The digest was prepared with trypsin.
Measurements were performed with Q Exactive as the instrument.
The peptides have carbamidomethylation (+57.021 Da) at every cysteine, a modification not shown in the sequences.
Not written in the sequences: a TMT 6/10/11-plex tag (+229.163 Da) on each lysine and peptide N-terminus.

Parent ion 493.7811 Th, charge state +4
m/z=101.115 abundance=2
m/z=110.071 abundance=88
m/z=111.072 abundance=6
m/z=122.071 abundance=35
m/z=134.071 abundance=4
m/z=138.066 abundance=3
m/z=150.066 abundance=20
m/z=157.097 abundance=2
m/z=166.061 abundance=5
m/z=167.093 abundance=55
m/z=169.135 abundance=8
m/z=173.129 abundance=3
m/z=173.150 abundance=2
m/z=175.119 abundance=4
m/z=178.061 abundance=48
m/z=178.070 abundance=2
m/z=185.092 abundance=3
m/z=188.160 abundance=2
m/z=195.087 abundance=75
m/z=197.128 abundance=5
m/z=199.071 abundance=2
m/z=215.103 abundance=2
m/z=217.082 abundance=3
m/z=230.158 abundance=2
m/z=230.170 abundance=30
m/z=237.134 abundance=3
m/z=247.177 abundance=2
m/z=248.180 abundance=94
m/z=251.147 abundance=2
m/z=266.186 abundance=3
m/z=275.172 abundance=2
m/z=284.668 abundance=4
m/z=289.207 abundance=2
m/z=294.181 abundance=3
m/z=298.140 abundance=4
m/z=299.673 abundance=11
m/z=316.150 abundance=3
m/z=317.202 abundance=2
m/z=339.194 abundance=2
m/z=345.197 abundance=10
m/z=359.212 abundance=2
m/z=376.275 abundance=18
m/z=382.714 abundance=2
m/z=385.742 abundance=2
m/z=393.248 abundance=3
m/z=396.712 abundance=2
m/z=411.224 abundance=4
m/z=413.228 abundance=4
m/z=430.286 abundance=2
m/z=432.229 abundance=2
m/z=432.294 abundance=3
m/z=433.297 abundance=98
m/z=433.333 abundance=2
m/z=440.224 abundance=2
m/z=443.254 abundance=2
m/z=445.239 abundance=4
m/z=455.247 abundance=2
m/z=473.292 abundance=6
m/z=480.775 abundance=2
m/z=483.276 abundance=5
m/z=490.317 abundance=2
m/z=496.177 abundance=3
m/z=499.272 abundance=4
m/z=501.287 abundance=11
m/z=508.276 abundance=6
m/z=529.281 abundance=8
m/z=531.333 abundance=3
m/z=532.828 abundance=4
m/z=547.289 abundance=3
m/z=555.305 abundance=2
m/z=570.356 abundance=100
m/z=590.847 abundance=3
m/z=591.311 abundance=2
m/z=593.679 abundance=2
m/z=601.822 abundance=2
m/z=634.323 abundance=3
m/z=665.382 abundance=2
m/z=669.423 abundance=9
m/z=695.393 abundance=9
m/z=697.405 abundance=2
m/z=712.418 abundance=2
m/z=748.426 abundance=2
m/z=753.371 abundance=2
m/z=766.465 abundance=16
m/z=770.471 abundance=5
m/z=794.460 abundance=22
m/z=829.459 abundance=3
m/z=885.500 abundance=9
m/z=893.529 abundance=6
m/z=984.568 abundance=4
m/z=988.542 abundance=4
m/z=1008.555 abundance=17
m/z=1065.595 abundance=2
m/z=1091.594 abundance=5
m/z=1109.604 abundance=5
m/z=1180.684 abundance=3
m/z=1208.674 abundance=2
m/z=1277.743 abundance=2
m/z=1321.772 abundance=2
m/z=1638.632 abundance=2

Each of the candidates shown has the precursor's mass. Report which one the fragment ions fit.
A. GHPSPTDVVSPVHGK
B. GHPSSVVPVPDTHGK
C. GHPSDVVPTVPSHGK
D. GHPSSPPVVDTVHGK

The answer is GHPSSPPVVDTVHGK, option D.

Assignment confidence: 0.99
Labelled peaks: 110.07 Imm-H, 230.17 whole tag, 294.18 int(PPV), 298.14 int(VDT-H2O), 316.15 int(VDT), 376.28 y1+, 385.74 y5++, 393.25 int(PPVV), 396.71 b6++, 411.22 int(PVVD), 433.30 y2+, 443.25 y6++, 445.24 b7++, 508.28 int(PPVVD), 570.36 y3+, 590.85 y9++, 601.82 b10++, 669.42 y4+, 770.47 y5+, 885.50 y6+, 984.57 y7+, 988.54 b8+, 1180.68 y9+, 1277.74 y10+